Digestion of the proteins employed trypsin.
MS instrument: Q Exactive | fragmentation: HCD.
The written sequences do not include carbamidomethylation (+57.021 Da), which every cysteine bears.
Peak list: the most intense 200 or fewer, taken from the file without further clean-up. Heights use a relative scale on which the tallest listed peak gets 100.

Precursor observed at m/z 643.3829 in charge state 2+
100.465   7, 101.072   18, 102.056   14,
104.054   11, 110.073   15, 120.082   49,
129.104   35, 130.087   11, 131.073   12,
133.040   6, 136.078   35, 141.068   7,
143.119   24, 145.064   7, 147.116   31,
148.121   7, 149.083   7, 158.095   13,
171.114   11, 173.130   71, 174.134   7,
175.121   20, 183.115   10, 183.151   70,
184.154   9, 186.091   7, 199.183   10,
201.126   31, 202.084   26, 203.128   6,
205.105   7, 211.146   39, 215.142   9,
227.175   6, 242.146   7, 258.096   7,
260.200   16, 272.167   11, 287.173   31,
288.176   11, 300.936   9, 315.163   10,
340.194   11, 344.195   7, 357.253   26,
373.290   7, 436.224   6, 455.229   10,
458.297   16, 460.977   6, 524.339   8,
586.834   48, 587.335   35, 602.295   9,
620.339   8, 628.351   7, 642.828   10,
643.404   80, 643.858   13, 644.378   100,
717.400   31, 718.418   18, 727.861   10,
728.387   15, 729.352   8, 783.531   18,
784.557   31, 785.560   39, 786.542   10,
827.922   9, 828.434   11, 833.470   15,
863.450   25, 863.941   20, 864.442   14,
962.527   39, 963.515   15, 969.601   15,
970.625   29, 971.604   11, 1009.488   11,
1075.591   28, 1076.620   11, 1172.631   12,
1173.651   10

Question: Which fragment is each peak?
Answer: immonium E 102.056, immonium F 120.082, y1-H2O 129.104, y1-NH3 130.087, y1 147.116, y1 isotope 148.121, a2 183.151, a2 isotope 184.154, b2 211.146, y2 260.200, y3 357.253, y4 458.297, y10^2 586.834, y10^2 isotope 587.335, b7 828.434, y7 833.470, y8 962.527, y9 1075.591

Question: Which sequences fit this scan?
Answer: IPIEDFITPLK
Certainty: secure

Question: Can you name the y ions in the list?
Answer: y1, y2, y3, y4, y7, y8, y9 and y10.

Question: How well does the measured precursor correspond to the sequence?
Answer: The calculated m/z comes out at 643.3737, for an error of +14.2 ppm.

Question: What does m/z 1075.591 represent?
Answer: The signal at m/z 1075.591 is annotated y9: the last 9 residues (IEDFITPLK), charge 1+.